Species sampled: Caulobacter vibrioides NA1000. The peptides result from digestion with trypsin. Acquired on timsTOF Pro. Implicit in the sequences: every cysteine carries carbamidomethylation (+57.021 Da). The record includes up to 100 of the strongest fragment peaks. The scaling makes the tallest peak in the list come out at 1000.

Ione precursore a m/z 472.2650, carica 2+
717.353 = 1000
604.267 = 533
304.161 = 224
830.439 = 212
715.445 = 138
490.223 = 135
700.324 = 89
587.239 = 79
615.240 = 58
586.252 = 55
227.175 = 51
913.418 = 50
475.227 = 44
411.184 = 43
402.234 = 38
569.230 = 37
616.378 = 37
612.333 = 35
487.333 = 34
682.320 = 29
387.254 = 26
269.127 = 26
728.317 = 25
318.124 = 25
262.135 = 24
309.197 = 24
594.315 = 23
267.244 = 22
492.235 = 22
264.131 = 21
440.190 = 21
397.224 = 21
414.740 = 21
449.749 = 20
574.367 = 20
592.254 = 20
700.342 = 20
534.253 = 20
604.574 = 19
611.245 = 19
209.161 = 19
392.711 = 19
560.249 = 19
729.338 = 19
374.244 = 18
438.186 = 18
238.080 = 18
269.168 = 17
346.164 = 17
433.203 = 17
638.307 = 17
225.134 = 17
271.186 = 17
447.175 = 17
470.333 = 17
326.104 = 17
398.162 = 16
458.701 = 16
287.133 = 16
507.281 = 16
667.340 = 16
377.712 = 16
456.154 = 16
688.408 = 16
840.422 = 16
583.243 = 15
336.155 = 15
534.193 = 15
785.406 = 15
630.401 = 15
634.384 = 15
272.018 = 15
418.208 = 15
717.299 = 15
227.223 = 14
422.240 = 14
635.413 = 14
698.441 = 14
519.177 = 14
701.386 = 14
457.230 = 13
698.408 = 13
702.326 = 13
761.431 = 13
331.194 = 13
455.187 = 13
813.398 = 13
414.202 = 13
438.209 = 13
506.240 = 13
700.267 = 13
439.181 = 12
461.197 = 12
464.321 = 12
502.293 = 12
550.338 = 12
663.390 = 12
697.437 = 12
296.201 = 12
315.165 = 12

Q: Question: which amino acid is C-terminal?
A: Arginine, written R.

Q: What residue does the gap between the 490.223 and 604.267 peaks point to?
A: The distance between the peaks is 114.044, which fits the residue mass of asparagine (N), 114.043.

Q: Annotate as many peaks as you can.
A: y2 +ER = 304.161; y3 +E = 433.203; y4 +G = 490.223; y5 +N = 604.267; y6 +L = 717.353; y7 +L = 830.439; b2 +LL = 227.175; y2-NH3 = 287.133; y5-H2O = 586.252; y5-NH3 = 587.239; y6-NH3 = 700.324; b2-H2O = 209.161

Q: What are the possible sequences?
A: LLLNGEER (near certain)

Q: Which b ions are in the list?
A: b2.

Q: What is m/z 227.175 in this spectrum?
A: m/z 227.175 is due to b2, that is, the first 2 residues (LL), charge 1+.

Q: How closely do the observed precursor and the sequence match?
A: Using the theoretical m/z of 472.2640, one obtains an error of +2.1 ppm.

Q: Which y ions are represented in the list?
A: y2, y3, y4, y5, y6 and y7.